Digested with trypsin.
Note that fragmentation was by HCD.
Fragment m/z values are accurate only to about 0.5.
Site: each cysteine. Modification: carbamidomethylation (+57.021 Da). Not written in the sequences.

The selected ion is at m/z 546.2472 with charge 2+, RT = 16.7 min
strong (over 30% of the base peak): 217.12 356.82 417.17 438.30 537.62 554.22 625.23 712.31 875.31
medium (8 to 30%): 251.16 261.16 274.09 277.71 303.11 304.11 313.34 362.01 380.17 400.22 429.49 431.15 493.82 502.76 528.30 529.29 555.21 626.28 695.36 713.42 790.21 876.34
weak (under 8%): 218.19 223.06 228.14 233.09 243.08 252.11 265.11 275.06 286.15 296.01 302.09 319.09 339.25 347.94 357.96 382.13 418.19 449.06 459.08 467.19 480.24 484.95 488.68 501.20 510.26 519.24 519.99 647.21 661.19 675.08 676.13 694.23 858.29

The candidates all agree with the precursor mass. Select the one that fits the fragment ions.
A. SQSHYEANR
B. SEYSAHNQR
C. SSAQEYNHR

Option B, SEYSAHNQR. b and y ions matched: 6 for A, 16 for B and 2 for C.

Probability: 99%
Peak assignments: y7++ 438.30; y6+ 712.31; y7+ 875.31; b2+ 217.12; y4+ 554.22; y5+ 625.23; y3+ 417.17; y6++ 356.82; p-H2O++ 537.62; y8-H2O++ 493.82; y7+ isotope 876.34; y4++ 277.71; y8++ 502.76; y6+ isotope 713.42; y5++ 313.34; b3+ 380.17; y2+ 303.11; y4+ isotope 555.21; y5+ isotope 626.28; b3-H2O+ 362.01; y3-NH3+ 400.22; y6-NH3+ 695.36; y2-NH3+ 286.15; y7-NH3+ 858.29; b4+ 467.19; y3+ isotope 418.19; b4-H2O+ 449.06; a6+ 647.21; y6-H2O+ 694.23